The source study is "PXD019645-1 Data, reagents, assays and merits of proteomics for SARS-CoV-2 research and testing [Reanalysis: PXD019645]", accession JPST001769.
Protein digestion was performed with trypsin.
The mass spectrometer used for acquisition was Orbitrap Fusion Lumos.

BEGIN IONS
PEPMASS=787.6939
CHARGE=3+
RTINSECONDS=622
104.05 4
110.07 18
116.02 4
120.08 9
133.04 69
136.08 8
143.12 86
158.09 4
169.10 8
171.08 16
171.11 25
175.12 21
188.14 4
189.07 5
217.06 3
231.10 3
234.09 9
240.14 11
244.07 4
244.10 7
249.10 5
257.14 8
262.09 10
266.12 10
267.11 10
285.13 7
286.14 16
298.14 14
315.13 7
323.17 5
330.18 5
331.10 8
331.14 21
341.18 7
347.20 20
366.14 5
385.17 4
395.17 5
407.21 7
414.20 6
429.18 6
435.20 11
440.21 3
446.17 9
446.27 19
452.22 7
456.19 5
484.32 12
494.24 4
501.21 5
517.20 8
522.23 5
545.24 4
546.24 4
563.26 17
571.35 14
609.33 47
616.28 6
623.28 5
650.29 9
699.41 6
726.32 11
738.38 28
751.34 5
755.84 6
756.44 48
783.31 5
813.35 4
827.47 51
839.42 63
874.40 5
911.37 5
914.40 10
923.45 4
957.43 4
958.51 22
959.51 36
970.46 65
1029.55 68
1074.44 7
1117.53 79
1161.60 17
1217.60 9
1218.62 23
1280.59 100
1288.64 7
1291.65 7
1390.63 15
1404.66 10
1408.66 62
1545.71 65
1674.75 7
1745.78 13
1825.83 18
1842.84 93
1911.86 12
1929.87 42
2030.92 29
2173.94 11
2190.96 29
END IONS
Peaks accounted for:
  175.12 y1
  347.20 y3
  446.27 y4
  609.33 y5
  738.38 y6
  839.42 y7
  970.46 y8
  1117.53 y9
  1280.59 y10
  1408.66 y11
  1545.71 y12
  1674.75 y13
  1745.78 y14
  1842.84 y15
  1929.87 y16
  2030.92 y17
  2190.96 y18
  171.11 b2
  331.14 b3
  616.28 b6
  158.09 y1-NH3
  330.18 y3-NH3
  1825.83 y15-NH3
  1911.86 y16-H2O
  2173.94 y18-NH3
  501.21 b5-H2O
  143.12 a2
  169.10 PA internal
  231.10 TE internal
  234.09 C(cam)T-CO internal
  249.10 EH-H2O internal
  262.09 C(cam)T internal
  266.12 HQ internal
  267.11 EH internal
  286.14 TSP internal
  298.14 PAE internal
  435.20 PAEH internal
  446.17 C(cam)TSP internal
  563.26 PAEHQ internal
  726.32 PAEHQY internal
  104.05 imm(M)
  110.07 imm(H)
  120.08 imm(F)
  133.04 imm(C(cam))
  136.08 imm(Y)
Candidate: GLC(cam)TSPAEHQYFMTEYVATR (high)
Mods: carbamidomethylation on C3; Precursor mass error: +1.4 ppm; Bond coverage: 17 of 19; Measured neutral mass: 2360.060 Da; Residues whose order the peaks leave open: G1-L2, A18-T19